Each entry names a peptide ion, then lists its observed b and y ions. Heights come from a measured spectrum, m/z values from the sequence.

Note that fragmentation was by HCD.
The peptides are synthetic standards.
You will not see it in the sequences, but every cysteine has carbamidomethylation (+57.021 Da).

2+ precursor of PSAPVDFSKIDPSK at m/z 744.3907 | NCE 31
moz: 147.113; abundance: 14; id: y1
moz: 185.092; abundance: 21; id: b2
moz: 234.145; abundance: 12; id: y2
moz: 256.129; abundance: 37; id: b3
moz: 331.198; abundance: 100; id: y3
moz: 353.182; abundance: 13; id: b4
moz: 446.225; abundance: 11; id: y4
moz: 452.250; abundance: 4; id: b5
moz: 518.769; abundance: 3; id: y9++
moz: 559.309; abundance: 4; id: y5
moz: 567.277; abundance: 12; id: b6
moz: 568.303; abundance: 4; id: y10++
moz: 616.830; abundance: 59; id: y11++
moz: 652.348; abundance: 29; id: y12++
moz: 687.404; abundance: 4; id: y6
moz: 695.864; abundance: 9; id: y13++
moz: 714.346; abundance: 3; id: b7
moz: 774.436; abundance: 12; id: y7
moz: 921.504; abundance: 18; id: y8
moz: 1036.531; abundance: 24; id: y9
moz: 1135.599; abundance: 22; id: y10
moz: 1157.584; abundance: 38; id: b11
moz: 1232.652; abundance: 54; id: y11
moz: 1303.689; abundance: 3; id: y12
moz: 1390.721; abundance: 4; id: y13

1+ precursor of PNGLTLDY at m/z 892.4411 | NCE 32
moz: 212.103; abundance: 32; id: b2
moz: 269.124; abundance: 100; id: b3
moz: 297.108; abundance: 10; id: y2
moz: 382.208; abundance: 50; id: b4
moz: 410.192; abundance: 4; id: y3
moz: 483.256; abundance: 21; id: b5
moz: 511.240; abundance: 4; id: y4
moz: 596.340; abundance: 11; id: b6
moz: 711.367; abundance: 24; id: b7

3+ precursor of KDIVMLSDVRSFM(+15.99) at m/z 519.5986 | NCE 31
moz: 166.053; abundance: 55; id: y1
moz: 244.129; abundance: 14; id: b2
moz: 313.122; abundance: 5; id: y2
moz: 357.213; abundance: 12; id: b3
moz: 394.223; abundance: 4; id: b7++
moz: 400.154; abundance: 3; id: y3
moz: 429.195; abundance: 8; id: y7++
moz: 456.282; abundance: 42; id: b4
moz: 485.737; abundance: 3; id: y8++
moz: 556.255; abundance: 24; id: y4
moz: 579.321; abundance: 6; id: b10++
moz: 587.322; abundance: 100; id: b5
moz: 622.837; abundance: 5; id: b11++
moz: 655.323; abundance: 46; id: y5
moz: 657.333; abundance: 2; id: y11++
moz: 696.371; abundance: 12; id: b12++
moz: 700.406; abundance: 28; id: b6
moz: 770.350; abundance: 49; id: y6
moz: 787.438; abundance: 3; id: b7
moz: 857.382; abundance: 77; id: y7
moz: 902.465; abundance: 11; id: b8
moz: 970.466; abundance: 13; id: y8

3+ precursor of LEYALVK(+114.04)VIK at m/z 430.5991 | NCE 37
moz: 147.113; abundance: 81; id: y1
moz: 243.134; abundance: 100; id: b2
moz: 260.197; abundance: 56; id: y2
moz: 359.265; abundance: 43; id: y3
moz: 406.197; abundance: 47; id: b3
moz: 477.234; abundance: 31; id: b4
moz: 590.318; abundance: 5; id: b5
moz: 601.403; abundance: 84; id: y4
moz: 689.387; abundance: 4; id: b6
moz: 700.472; abundance: 50; id: y5
moz: 813.556; abundance: 27; id: y6
moz: 884.593; abundance: 17; id: y7

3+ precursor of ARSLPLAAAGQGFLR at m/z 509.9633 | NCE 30
moz: 158.092; abundance: 1; id: b3++
moz: 175.119; abundance: 10; id: y1
moz: 263.161; abundance: 19; id: b5++
moz: 288.203; abundance: 5; id: y2
moz: 310.679; abundance: 2; id: y5++
moz: 319.703; abundance: 4; id: b6++
moz: 339.190; abundance: 1; id: y6++
moz: 355.221; abundance: 41; id: b7++
moz: 374.709; abundance: 2; id: y7++
moz: 390.740; abundance: 30; id: b8++
moz: 410.227; abundance: 2; id: y8++
moz: 426.259; abundance: 4; id: b9++
moz: 428.262; abundance: 25; id: b4
moz: 435.271; abundance: 6; id: y3
moz: 492.293; abundance: 43; id: y4
moz: 525.314; abundance: 2; id: b5
moz: 547.309; abundance: 2; id: b12++
moz: 620.352; abundance: 21; id: y5
moz: 638.398; abundance: 45; id: b6
moz: 677.373; abundance: 100; id: y6
moz: 709.436; abundance: 68; id: b7
moz: 748.410; abundance: 53; id: y7
moz: 780.473; abundance: 38; id: b8
moz: 819.447; abundance: 32; id: y8
moz: 851.510; abundance: 6; id: b9
moz: 890.484; abundance: 15; id: y9
moz: 908.531; abundance: 4; id: b10
moz: 1003.568; abundance: 2; id: y10

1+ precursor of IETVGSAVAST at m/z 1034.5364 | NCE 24
moz: 243.134; abundance: 3; id: b2
moz: 278.135; abundance: 2; id: y3
moz: 344.182; abundance: 9; id: b3
moz: 377.203; abundance: 3; id: y4
moz: 443.250; abundance: 9; id: b4
moz: 448.240; abundance: 4; id: y5
moz: 500.271; abundance: 9; id: b5
moz: 535.272; abundance: 7; id: y6
moz: 587.304; abundance: 13; id: b6
moz: 592.294; abundance: 31; id: y7
moz: 658.341; abundance: 82; id: b7
moz: 691.362; abundance: 16; id: y8
moz: 757.409; abundance: 100; id: b8
moz: 792.410; abundance: 31; id: y9
moz: 828.446; abundance: 71; id: b9
moz: 915.478; abundance: 27; id: b10